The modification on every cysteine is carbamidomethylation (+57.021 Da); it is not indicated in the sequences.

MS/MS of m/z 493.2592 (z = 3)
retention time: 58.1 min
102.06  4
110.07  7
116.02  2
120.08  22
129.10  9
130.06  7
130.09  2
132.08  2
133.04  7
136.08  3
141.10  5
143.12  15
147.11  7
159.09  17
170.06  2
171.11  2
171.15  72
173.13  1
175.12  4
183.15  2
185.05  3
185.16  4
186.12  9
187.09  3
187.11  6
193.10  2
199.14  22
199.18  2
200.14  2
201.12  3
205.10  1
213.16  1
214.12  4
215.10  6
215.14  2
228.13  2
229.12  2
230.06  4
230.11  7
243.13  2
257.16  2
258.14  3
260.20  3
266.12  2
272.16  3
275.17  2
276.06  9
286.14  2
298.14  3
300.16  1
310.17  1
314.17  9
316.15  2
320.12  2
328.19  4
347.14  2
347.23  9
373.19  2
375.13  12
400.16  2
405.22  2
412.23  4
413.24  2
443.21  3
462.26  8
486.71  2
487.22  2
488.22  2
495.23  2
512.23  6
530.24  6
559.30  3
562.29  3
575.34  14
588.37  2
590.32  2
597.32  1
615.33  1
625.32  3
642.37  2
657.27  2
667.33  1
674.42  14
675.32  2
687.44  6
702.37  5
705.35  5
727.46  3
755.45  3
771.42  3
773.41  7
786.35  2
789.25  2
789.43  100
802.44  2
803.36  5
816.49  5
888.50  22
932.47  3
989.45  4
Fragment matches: 175.12 [y1], 590.32 [y5], 705.35 [y6], 932.47 [y8], 205.10 [b2], 320.12 [b3], 773.41 [b7], 187.09 [b2-H2O], 120.08 [Imm-F]
Plausible peptides:
  FGDLLNIDDTAKR [0.60]
Precursor neutral mass: 1476.756 Da
Looks chimeric with: CDVLWEDFHQK, 3+, precursor 492.89. Ions: 147.11 [y1], 275.17 [y2], 276.06 [b2], 375.13 [b3], 412.23 [y3], 488.22 [b4], 803.36 [y6], 989.45 [y7]

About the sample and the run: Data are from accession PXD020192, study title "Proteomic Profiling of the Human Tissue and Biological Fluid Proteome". The biological material was derived from Homo sapiens. Sample conditions: material: frontal cortex; clinical group: normal. Peptides were generated by digestion with trypsin. Note that the data were acquired on Q Exactive HF with HCD fragmentation.